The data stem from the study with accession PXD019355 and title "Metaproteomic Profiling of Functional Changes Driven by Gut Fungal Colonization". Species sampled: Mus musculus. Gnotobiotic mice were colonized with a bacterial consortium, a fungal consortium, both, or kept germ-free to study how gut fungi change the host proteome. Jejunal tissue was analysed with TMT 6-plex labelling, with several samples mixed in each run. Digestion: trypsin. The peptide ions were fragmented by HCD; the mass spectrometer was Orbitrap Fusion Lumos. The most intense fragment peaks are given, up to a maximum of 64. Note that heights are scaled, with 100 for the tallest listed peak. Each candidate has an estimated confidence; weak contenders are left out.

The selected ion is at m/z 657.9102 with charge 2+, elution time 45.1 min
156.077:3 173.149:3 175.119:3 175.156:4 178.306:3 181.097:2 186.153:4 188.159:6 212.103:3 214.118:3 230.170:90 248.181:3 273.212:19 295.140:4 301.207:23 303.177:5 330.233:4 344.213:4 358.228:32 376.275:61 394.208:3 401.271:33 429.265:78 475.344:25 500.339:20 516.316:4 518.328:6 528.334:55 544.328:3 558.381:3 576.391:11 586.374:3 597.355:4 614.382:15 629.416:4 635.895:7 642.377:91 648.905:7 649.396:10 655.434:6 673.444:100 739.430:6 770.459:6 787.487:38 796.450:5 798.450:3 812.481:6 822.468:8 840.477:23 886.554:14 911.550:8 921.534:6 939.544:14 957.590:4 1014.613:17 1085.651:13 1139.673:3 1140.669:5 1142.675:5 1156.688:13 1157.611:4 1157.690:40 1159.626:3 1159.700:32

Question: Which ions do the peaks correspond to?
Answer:
212.103  NP internal
214.118  VN internal
230.170  intact tag
273.212  a1
301.207  b1
330.233  a2
358.228  b2
376.275  y1
401.271  a3
429.265  b3
475.344  y2
500.339  a4
528.334  b4
558.381  y3-H2O
576.391  y3
614.382  a5
642.377  b5
648.905  p-H2O++
649.396  p-NH3++
655.434  y4-H2O
673.444  y4
739.430  b6
770.459  y5-NH3
787.487  y5
812.481  a7
822.468  b7-H2O
840.477  b7
886.554  y6
911.550  a8
921.534  b8-H2O
939.544  b8
957.590  y7
1014.613  y8

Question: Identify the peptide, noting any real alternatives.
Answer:
1. [TMT6plex]-AGAVNPTVK[TMT6plex] (confidence 0.99)

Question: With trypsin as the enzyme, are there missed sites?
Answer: There are none.

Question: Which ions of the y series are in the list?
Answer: y1, y2, y3, y4, y5, y6, y7 and y8.